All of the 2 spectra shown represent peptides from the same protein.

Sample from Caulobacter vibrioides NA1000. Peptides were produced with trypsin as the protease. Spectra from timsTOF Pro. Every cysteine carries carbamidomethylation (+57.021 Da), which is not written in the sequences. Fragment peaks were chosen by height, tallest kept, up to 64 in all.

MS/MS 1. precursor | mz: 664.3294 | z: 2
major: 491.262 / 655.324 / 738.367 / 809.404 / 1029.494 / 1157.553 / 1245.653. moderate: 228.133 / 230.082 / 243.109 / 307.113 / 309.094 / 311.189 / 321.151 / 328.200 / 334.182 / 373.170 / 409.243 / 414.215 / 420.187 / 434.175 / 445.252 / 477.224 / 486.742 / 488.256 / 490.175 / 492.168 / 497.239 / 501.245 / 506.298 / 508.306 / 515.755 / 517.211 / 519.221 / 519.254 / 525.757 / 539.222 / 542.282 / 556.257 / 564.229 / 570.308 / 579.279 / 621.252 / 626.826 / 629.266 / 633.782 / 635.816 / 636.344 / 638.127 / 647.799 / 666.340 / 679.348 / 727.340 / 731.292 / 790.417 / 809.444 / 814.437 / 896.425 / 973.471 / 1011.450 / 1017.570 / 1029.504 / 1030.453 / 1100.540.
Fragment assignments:
ion	m/z
y3 +YVK	409.243
y4 +V	508.306
y6 +DD	738.367
y7 +A	809.404
y8++ +Y	486.742
y9 +G	1029.494
y10 +A	1100.540
y11 +G	1157.553
y11++	579.279
y12++ +L	635.816
b3 +GLG	228.133
b6 +AGY	519.254
y12-H2O++	626.826
b6-H2O	501.245
a6	491.262
precursor-H2O++	655.324
Leading candidate: GLGAGYADDVYVK
Reliability: 0.99
Alternative assignments: none

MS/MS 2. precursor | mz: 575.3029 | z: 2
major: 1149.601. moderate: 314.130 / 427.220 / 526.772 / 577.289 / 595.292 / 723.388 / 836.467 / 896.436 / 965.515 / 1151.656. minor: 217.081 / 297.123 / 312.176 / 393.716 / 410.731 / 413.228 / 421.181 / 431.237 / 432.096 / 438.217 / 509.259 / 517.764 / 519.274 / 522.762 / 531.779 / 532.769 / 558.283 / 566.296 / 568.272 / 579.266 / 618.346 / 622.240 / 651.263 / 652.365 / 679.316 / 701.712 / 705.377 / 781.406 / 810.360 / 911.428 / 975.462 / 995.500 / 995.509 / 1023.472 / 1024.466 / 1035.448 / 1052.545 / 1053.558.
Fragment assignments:
ion	m/z
y2 +HR	312.176
y5 +PGE	595.292
y6 +K	723.388
y7 +I	836.467
y8 +E	965.515
y9 +S	1052.545
y9++	526.772
b3 +PSE	314.130
b4 +I	427.220
b6 +KP	652.365
y5-H2O	577.289
y6-H2O	705.377
y9-H2O++	517.764
precursor-H2O++	566.296
precursor	1149.601
internal PGEH	421.181
Leading candidate: PSEIKPGEHR
Reliability: 0.99
Alternative assignments: none

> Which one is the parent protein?
Alanine dehydrogenase (CCNA_03689, A0A0H3CC84).

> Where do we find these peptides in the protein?
PSEIKPGEHR (6-15), GLGAGYADDVYVK (40-52).

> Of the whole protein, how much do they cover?
Out of 370 residues, 23; that is 6%.